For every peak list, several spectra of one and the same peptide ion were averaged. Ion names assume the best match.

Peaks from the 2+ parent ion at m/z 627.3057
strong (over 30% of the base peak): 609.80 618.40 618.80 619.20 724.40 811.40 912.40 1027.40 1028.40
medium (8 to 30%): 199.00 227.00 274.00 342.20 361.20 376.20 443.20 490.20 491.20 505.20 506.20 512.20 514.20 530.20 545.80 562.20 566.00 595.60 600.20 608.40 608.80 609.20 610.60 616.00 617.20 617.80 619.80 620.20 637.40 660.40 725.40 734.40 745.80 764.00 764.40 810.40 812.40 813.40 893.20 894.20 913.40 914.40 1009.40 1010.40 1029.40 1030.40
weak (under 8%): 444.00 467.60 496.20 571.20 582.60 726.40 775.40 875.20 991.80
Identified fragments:
y3+: 361.20
y4+: 490.20
y5+: 637.40
y6+: 724.40
y7+: 811.40
y8+: 912.40
y9+: 1027.40
y9++: 514.20
y10++: 571.20
b3+: 342.20
b4+: 443.20
b5+: 530.20
b7+: 764.40
y9-H2O+: 1009.40
y9-NH3+: 1010.40
b5-H2O+: 512.20
p-H2O++: 618.40
y6+ M+1: 725.40
y7+ M+1: 812.40
y8+ M+1: 913.40
y9+ M+1: 1028.40
Possible identities:
- LLDTSSM(ox)ESVR - very high, 99%
Theoretical neutral mass: 1252.5969 Da
Matched intensity: 48%
Cleavages seen: 8 of 10

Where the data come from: The sample derives from Danio rerio. The peptide ions were fragmented by CID. Fragment m/z values are accurate only to about 0.5.